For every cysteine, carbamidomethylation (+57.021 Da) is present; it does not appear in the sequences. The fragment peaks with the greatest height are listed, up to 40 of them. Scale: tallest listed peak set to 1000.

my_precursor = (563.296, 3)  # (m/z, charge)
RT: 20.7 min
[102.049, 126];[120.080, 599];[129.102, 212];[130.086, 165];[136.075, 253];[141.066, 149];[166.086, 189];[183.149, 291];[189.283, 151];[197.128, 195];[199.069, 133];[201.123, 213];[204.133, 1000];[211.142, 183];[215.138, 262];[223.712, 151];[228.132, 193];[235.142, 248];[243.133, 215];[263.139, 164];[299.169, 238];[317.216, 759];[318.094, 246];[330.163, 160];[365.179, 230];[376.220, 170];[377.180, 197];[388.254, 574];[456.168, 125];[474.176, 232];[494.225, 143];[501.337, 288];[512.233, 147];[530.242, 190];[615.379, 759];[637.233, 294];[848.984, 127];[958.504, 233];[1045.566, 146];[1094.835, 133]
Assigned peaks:
129.102: y1-H2O
130.086: y1-NH3
201.123: int IS
204.133: y2
215.138: a2
228.132: int LN
243.133: b2
299.169: int NLA
317.216: y3
318.094: int SDD
330.163: int SEI
388.254: y4
501.337: y5
512.233: b5-H2O
530.242: b5
615.379: y6
Peptide matches:
#1 ELASEISDDLNLALGK | 99%
Chemical formula: C72H122N18O28; Theoretical neutral mass: 1686.8676 Da; Bond coverage: 7 of 15; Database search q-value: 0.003; Measured neutral mass: 1686.866 Da; Order taken from the database: E1-L2, A3-E5, I6-L10, G15-K16

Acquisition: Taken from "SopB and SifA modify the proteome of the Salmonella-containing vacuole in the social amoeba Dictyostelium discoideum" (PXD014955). The study covers Dictyostelium discoideum and Salmonella enterica subsp. enterica serovar Typhimurium str. 14028S. Recorded for this sample: fraction: gel slice 7. Proteins were digested with trypsin. MS/MS on Q Exactive, fragmentation by HCD.